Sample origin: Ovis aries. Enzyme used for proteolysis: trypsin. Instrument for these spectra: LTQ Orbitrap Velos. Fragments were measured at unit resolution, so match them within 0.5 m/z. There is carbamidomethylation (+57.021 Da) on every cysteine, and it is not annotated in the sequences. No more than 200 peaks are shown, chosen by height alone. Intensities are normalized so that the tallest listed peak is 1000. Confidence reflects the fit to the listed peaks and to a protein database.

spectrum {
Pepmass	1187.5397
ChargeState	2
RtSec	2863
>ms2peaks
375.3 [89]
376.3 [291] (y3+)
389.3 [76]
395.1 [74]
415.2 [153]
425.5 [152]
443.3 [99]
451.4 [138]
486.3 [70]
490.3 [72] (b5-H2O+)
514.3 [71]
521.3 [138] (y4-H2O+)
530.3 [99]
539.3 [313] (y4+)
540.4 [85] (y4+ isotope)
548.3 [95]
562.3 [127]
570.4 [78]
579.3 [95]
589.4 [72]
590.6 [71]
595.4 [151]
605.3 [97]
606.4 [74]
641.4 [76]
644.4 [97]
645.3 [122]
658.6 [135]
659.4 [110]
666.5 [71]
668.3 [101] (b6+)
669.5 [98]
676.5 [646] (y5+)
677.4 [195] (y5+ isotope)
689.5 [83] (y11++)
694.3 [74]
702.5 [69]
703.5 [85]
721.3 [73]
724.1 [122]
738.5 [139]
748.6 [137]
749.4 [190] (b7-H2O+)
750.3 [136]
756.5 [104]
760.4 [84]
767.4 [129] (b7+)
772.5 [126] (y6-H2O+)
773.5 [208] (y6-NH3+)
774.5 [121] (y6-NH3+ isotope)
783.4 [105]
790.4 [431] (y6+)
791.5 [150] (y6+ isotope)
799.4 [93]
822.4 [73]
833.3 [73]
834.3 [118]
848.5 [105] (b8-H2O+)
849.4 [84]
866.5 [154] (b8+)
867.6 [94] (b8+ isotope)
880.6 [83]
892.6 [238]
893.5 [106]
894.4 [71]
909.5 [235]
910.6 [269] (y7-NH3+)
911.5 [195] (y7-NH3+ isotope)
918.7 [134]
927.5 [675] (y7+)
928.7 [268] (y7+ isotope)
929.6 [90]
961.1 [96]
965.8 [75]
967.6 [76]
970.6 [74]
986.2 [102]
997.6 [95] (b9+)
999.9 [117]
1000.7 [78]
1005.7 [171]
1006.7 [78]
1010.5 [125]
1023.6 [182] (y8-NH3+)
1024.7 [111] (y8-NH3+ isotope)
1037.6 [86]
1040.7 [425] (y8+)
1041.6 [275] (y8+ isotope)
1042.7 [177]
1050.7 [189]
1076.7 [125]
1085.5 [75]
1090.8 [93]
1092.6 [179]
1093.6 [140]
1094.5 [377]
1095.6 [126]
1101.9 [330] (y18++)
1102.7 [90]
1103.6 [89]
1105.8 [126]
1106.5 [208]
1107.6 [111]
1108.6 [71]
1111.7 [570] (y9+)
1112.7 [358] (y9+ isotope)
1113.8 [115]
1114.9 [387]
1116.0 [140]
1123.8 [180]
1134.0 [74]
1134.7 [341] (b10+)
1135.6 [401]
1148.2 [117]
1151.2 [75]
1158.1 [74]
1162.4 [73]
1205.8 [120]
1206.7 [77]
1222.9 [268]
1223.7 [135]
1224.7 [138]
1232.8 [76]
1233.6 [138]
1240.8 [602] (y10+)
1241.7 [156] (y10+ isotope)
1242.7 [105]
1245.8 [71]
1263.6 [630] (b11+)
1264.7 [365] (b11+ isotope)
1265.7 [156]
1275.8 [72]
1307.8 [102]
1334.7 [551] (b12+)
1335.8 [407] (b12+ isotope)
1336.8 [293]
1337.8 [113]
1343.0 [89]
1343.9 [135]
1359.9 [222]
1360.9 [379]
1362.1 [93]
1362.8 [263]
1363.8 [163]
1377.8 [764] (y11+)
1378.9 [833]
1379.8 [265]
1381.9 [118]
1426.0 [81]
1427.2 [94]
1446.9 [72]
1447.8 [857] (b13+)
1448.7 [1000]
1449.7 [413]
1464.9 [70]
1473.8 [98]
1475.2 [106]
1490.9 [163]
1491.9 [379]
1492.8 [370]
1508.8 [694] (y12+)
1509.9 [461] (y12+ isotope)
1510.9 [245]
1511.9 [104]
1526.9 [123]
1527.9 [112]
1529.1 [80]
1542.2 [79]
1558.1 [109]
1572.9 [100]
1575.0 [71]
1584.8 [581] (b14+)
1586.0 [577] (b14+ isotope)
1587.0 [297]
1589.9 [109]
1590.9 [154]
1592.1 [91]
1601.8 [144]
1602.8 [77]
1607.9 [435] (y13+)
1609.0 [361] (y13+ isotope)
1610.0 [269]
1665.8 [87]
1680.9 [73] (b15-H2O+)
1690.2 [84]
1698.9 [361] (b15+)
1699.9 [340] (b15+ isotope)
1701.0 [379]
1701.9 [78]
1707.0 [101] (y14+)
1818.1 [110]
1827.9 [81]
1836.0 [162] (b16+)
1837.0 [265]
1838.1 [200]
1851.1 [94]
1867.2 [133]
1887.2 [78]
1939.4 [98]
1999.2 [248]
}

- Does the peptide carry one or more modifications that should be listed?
  None to report.

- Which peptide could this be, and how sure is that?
  GDTYACVVMHEALHNHYTQK - 0.99